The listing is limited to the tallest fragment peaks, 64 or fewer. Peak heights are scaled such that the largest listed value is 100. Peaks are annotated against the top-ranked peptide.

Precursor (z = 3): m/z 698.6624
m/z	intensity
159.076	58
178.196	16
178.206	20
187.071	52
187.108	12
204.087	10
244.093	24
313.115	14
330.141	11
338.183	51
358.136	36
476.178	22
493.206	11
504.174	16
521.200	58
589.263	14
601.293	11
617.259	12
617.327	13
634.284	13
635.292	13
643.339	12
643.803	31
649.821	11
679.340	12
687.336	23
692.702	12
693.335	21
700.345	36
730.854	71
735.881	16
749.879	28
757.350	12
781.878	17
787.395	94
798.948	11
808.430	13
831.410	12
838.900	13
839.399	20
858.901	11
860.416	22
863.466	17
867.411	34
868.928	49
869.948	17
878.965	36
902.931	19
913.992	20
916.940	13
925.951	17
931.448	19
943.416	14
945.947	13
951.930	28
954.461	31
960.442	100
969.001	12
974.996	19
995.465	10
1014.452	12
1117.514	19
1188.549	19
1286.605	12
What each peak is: y6 (617.327), y8 +QD (860.416), y9 +A (931.448), y11 +GE (1117.514), y12 +A (1188.549), y14²⁺ +GK (687.336), y15²⁺ +S (730.854), y16²⁺ +L (787.395), y17²⁺ +Y (868.928), y18²⁺ +N (925.951), y19²⁺ +G (954.461), b2 +DA (187.071), b3 +G (244.093), b4 +N (358.136), b5 +Y (521.200), b6 +L (634.284), b17²⁺ (838.900), b18²⁺ +Q (902.931), b19²⁺ +D (960.442), y13-H2O²⁺ (649.821), y18-H2O²⁺ (916.940), y19-NH3²⁺ (945.947), b5-NH3 (504.174), b6-NH3 (617.259), b19-NH3²⁺ (951.930), a2 (159.076), a4 (330.141), a5 (493.206), b17²⁺ iso1 (839.399)
Leading candidate: DAGNYLSGKAGEAQDKAQDVG (firm, 99%)
Elemental formula: C86H136N26O35 | Calculated mass: 2092.9661 Da | Precursor mass error: -0.4 ppm | Share of listed intensity explained: 59% | Backbone bonds with an ion: 14 of 20 | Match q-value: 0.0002 | Neutral mass: 2092.965 Da

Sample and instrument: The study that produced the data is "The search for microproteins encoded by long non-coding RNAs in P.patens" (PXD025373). Sample: Physcomitrium patens. Peptidomic mass spectrometry of the moss Physcomitrella patens was used to validate translation of small open reading frames predicted in long non-coding RNAs. Experimental condition: material: gametophore; extract: endogenous peptides. No protease was added before measurement. The instrument in this experiment was Q Exactive HF; ions were fragmented by HCD.